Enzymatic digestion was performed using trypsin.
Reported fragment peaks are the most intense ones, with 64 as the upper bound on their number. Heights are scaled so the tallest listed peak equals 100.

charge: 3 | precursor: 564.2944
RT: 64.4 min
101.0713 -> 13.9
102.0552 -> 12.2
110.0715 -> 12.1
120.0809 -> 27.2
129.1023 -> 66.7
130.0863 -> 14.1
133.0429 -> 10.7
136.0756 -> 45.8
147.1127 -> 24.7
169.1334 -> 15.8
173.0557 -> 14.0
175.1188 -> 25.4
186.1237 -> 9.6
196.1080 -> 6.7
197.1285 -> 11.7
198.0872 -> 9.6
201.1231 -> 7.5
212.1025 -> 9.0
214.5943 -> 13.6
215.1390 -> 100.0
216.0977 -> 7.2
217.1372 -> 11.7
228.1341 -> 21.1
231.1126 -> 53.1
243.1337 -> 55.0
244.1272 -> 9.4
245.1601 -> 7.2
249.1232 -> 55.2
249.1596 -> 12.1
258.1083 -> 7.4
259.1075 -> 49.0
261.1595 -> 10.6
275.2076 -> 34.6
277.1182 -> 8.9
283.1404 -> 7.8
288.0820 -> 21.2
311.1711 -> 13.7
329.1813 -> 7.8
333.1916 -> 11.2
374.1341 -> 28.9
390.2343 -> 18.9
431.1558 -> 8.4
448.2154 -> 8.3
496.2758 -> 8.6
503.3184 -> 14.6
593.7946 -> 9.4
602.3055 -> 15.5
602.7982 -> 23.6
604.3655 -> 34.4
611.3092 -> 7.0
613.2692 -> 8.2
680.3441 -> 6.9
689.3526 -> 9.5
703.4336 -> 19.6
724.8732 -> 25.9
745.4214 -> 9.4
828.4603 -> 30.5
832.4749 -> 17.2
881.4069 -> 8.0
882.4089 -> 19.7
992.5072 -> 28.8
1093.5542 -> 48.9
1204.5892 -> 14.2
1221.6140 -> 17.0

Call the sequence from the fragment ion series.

The precursor's neutral mass is 1689.861 Da, given m/z 564.2944 and charge 3+.

The y ladder begins at 19.018 (water plus a proton) and is read from the C-terminus:
y1 147.1127: +128.0949 = K
y2 275.2076: +128.0949 = K
y3 390.2343: +115.0267 = D
y4 503.3184: +113.0841 = L/I
y5 604.3655: +101.0471 = T
y6 703.4336: +99.0681 = V
y7 832.4749: +129.0413 = E
y8 992.5072: +160.0323 = C(+57.02)
y9 1093.5542: +101.0470 = T
y10 1221.6140: +128.0598 = Q
What remains between the final y ion and the whole peptide (MH+)? 469.25 = a stretch of undetermined residues

Sequence with mass gaps: <gap 469.25>QTC[Carbamidomethyl]EVTLDKK. Leu and Ile weigh the same, so both are written L.

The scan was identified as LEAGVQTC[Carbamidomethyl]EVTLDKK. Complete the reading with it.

469.25: LEAGV, 469.254 by calculation
The peptide's calculated mass is 1689.861 Da.

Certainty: 0.99
What each peak is: y1 = 147.11; y2 = 275.21; y3 = 390.23; y4 = 503.32; y5 = 604.37; y6 = 703.43; y7 = 832.47; y8 = 992.51; y9 = 1093.55; y10 = 1221.61; y10++ = 611.31; y12++ = 689.35; y13++ = 724.87; b2 = 243.13; y1-H2O = 129.10; y1-NH3 = 130.09; y10-NH3 = 1204.59; y10-H2O++ = 602.31; y10-NH3++ = 602.80; y12-H2O++ = 680.34; a2 = 215.14; internal VT = 201.12; internal VQ = 228.13; internal DK = 244.13; internal EAG = 258.11; internal VQT-H2O = 311.17; internal VQT = 329.18; immonium Q = 101.07; immonium E = 102.06; immonium C(cam) = 133.04